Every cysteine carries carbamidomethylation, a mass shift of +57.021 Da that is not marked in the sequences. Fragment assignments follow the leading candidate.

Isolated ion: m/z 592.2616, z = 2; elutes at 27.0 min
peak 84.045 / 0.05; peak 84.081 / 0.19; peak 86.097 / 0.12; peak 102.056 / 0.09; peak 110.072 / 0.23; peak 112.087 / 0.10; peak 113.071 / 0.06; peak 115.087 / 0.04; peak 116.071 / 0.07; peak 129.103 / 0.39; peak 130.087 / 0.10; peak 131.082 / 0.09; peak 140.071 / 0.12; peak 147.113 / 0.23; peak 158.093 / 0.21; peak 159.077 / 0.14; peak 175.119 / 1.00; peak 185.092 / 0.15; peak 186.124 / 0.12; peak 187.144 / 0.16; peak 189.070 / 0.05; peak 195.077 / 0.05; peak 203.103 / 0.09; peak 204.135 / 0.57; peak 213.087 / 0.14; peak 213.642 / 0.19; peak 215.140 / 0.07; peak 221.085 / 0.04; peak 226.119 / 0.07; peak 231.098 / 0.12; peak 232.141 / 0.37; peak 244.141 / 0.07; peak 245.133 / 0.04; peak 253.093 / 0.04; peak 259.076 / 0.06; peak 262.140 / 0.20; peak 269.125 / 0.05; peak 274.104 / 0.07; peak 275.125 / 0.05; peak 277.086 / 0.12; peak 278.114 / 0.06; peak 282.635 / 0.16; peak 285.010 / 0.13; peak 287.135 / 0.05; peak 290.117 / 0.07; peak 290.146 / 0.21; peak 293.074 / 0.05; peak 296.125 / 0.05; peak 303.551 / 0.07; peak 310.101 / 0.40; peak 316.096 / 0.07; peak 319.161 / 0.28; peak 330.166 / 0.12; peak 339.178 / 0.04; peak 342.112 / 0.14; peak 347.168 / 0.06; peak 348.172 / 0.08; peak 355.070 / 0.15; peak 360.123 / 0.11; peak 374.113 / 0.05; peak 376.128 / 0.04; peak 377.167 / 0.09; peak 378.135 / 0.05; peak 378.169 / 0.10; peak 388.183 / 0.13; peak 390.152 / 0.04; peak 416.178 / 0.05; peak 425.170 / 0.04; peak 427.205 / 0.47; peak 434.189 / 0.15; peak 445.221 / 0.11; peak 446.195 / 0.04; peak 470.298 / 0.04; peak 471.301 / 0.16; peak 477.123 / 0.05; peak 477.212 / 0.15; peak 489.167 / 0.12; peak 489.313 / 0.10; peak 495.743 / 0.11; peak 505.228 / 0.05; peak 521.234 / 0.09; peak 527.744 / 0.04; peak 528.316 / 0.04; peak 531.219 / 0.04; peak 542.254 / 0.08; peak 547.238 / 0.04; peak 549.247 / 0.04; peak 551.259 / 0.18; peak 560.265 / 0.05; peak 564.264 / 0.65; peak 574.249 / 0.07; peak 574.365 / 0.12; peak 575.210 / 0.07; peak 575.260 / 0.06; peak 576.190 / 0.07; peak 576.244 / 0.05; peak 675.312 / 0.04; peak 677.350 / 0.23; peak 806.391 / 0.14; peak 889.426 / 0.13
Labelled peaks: 84.045 -> imm E-H2O, 86.097 -> imm L/I, 102.056 -> a1, 110.072 -> imm H, 112.087 -> imm R-NH3, 158.093 -> y1-NH3, 175.119 -> y1, 203.103 -> a2, 213.087 -> b2-H2O, 231.098 -> b2, 282.635 -> y4²⁺, 290.146 -> y2, 339.178 -> y5²⁺, 360.123 -> b3-H2O, 378.135 -> b3, 390.152 -> internal HHD, 427.205 -> y3, 445.221 -> y7-CH4SO²⁺, 477.212 -> y7²⁺, 489.167 -> b4-H2O, 495.743 -> y8-CH4SO²⁺, 527.744 -> y8²⁺, 547.238 -> y4-NH3, 560.265 -> precursor-CH4SO²⁺, 564.264 -> y4, 677.350 -> y5, 806.391 -> y6, 889.426 -> y7-CH4SO
Possible sequences:
* ETM[+15.9949]EIHHDR (confidence 0.99)
Molecular formula: C47H74N16O18S
Calculated mass: 1182.5088 Da
Error: -0.1 ppm
Bonds covered: 8 of 8
Protein match: Superoxide dismutase [Mn/Fe] 1 (sodA, P0A0J1)
Location: 22-30
Taxon: Staphylococcus aureus

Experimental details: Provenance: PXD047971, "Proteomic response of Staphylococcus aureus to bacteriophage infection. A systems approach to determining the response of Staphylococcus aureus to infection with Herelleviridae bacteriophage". Species sampled: Staphylococcus aureus. The peptides come from proteins digested with trypsin. MS used: Q Exactive HF.